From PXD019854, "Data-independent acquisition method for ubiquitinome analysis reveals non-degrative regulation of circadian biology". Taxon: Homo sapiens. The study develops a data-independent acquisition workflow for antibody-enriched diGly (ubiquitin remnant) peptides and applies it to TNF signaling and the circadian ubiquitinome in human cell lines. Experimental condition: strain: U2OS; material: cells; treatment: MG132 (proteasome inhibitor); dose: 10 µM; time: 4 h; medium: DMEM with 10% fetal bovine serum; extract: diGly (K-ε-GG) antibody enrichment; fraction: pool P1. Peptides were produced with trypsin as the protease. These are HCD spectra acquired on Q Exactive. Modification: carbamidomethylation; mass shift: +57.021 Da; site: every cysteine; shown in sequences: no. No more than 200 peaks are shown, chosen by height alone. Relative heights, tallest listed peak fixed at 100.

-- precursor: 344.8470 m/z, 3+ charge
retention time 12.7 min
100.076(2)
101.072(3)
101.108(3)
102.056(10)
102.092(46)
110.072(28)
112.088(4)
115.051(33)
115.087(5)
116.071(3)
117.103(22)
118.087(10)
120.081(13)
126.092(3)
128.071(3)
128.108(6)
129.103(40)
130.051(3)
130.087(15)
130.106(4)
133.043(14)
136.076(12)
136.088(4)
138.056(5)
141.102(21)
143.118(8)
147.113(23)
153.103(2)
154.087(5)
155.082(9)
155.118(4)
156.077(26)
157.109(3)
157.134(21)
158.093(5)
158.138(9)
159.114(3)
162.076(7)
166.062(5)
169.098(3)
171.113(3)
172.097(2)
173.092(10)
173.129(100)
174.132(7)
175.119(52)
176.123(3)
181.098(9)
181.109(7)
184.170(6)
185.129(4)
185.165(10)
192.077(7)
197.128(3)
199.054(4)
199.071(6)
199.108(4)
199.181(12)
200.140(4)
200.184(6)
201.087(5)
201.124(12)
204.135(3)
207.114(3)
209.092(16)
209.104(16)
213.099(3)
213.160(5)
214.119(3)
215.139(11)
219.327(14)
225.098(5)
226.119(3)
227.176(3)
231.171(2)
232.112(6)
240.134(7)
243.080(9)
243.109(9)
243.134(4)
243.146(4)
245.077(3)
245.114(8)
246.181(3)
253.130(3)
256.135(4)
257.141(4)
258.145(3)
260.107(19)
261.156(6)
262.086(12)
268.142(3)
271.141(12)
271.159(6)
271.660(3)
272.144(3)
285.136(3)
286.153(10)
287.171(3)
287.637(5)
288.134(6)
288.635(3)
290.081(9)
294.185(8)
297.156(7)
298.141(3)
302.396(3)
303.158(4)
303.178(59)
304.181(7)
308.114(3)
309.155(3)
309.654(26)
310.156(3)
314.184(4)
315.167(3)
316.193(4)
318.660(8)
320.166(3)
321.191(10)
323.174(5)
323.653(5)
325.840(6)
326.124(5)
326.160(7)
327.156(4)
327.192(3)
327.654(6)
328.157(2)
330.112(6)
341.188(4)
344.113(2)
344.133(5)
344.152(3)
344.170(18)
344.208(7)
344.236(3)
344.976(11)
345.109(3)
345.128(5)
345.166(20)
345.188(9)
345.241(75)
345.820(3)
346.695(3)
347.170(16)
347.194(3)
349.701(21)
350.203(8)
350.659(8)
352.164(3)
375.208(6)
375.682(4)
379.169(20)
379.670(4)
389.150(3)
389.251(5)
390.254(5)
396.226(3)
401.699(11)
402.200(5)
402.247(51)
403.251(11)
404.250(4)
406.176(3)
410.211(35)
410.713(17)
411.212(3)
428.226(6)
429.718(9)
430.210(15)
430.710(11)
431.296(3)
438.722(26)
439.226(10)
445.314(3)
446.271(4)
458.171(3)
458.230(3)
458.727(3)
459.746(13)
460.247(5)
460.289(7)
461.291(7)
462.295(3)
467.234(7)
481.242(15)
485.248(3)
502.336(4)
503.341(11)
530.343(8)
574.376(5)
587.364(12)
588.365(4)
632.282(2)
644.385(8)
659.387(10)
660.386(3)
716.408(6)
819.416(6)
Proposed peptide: VCEK(gg)VQR
Reliability: 99%
Calculated mass: 1031.5182 Da
Intensity explained: 16%
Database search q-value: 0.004
What each peak is:
175.119 y1
303.178 y2
402.247 y3
644.385 y4
467.234 y6++
260.107 b2
389.150 b3
157.109 y1-H2O
158.093 y1-NH3
286.153 y2-NH3
314.184 y4-NH3++
458.230 y6-H2O++
232.112 a2
101.072 imm Q
102.056 imm E
112.088 imm R-NH3
133.043 imm C(cam)
176.123 y1 13C
304.181 y2 13C
403.251 y3 13C
404.250 y3 13C2
458.727 y6-H2O++ 13C